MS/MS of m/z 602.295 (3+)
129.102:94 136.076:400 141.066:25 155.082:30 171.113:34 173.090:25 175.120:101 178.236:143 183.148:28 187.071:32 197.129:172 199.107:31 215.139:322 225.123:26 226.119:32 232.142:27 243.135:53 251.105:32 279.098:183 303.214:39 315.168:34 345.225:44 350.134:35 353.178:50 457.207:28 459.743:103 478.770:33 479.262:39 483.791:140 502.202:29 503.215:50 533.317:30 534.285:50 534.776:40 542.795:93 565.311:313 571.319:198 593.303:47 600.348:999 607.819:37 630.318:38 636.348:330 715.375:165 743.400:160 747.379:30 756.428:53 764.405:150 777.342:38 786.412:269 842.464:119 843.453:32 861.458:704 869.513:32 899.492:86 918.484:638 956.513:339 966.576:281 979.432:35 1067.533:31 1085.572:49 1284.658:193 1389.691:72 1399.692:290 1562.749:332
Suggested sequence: ELYDAEQGLADPAEKR
Confidence: 0.99
Formula: C77H121N21O29 | Calculated mass: 1803.8639 Da | Share of listed intensity explained: 47% | Backbone bonds with an ion: 11 of 15 | Protein match: Uncharacterized protein LOC113494126 isoform X1 (LOC113494126, A0A7E5VIJ3) | Position in protein: 1613-1628 | Order not fixed by the main ion series: E1-L2, A5-E6, P12-E14
Annotation:
136.076  imm. Y
171.113  internal GL
175.120  y1
187.071  internal DA
215.139  a2
225.123  b2-H2O
243.135  b2
251.105  internal YD-CO
279.098  internal YD
303.214  y2
350.134  internal YDA
503.215  b4-H2O
534.285  y10-NH3 2+
542.795  y10 2+
600.348  y5
715.375  y6
786.412  y7
899.492  y8
956.513  y9
1284.658  y12
1399.692  y13
1562.749  y14

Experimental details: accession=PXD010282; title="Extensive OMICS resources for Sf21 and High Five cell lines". Organisms in this study: Spodoptera frugiperda and Trichoplusia ni. Recorded for this sample: strain: High Five; material: cells; extract: tryptic peptides, high pH reversed-phase prefractionated; method: MaxQuant Andromeda peak list, HCD FTMS. Proteolysis: trypsin. These are deconvoluted peaks, so an ion of higher charge, the precursor included, can appear at its 1+ m/z.